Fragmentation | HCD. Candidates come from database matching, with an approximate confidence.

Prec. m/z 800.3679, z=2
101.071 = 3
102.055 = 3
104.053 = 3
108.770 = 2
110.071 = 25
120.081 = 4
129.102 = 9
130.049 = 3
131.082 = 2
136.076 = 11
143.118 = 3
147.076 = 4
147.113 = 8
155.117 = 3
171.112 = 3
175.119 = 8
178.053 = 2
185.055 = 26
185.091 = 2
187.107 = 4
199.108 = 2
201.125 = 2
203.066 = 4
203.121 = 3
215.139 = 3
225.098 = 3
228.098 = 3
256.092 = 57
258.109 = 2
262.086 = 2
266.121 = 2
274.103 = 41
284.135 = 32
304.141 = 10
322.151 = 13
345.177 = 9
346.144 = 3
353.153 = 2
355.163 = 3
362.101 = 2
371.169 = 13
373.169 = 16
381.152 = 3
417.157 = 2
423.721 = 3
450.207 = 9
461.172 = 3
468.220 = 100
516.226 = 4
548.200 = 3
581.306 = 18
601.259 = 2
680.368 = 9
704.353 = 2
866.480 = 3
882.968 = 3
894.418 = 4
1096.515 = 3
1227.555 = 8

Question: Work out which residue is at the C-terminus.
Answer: Q, glutamine.

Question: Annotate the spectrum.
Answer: 147.08 = y1+ +Q, 284.14 = y2+ +H, 371.17 = y3+ +S, 468.22 = y4+ +P, 581.31 = y5+ +I, 680.37 = y6+ +V, 866.48 = y8+ +SV, 1096.52 = y10+ +DD, 1227.56 = y11+ +M, 203.07 = b2+ +DS, 274.10 = b3+ +A, 373.17 = b4+ +V, 130.05 = y1-NH3+, 353.15 = y3-H2O+, 450.21 = y4-H2O+, 185.06 = b2-H2O+, 256.09 = b3-H2O+, 355.16 = b4-H2O+, 345.18 = a4+, 143.12 = AV-CO internal, 171.11 = AV internal, 185.09 = PS internal, 187.11 = SV internal, 225.10 = SH internal, 304.14 = PSH-H2O internal, 322.15 = PSH internal, 346.14 = VMD internal, 362.10 = MDD internal, 461.17 = VMDD internal, 101.07 = imm(Q), 104.05 = imm(M), 110.07 = imm(H)

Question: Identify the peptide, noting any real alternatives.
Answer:
1) DSAVMDDSVVIPSHQ [almost certain]

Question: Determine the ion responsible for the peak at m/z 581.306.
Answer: m/z 581.306 is identified as y5+, representing the last 5 residues (IPSHQ), charge 1+.